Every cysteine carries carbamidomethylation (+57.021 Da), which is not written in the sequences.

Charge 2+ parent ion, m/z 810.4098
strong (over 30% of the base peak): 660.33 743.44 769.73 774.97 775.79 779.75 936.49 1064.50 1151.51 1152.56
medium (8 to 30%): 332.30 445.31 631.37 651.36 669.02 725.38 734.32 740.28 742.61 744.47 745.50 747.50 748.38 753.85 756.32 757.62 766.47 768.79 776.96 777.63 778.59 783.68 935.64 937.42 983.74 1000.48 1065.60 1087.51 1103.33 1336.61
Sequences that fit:
#1 LGIGQSQEM[Oxidation]NTLFR[Label:13C(6)15N(4)] [0.99]
Chemical formula: C62[13C]6H112N16[15N]4O23S; Calculated mass: 1618.8013 Da; Precursor error: +2.3 ppm; Bonds covered: 9 of 13; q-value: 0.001
Ions assigned: 332.30 = y2, 445.31 = y3, 631.37 = y10-H2O^2+, 660.33 = y5, 669.02 = y11^2+, 725.38 = y12^2+, 753.85 = y13^2+, 936.49 = y7, 937.42 = y7 iso1, 1064.50 = y8, 1065.60 = y8 iso1, 1151.51 = y9, 1152.56 = y9 iso1, 1336.61 = y11

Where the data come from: Biological source: Homo sapiens. Experimental condition: strain: RPE-1; material: cell lysate; extract: GFP nanotrap immunoprecipitation; silac channels: GFP (light), GFP-SNX3 (medium), GFP-SNX12 (heavy). Digestion enzyme: trypsin. Data were collected with CID fragmentation on LTQ Orbitrap Velos. Fragment m/z values are accurate only to about 0.5.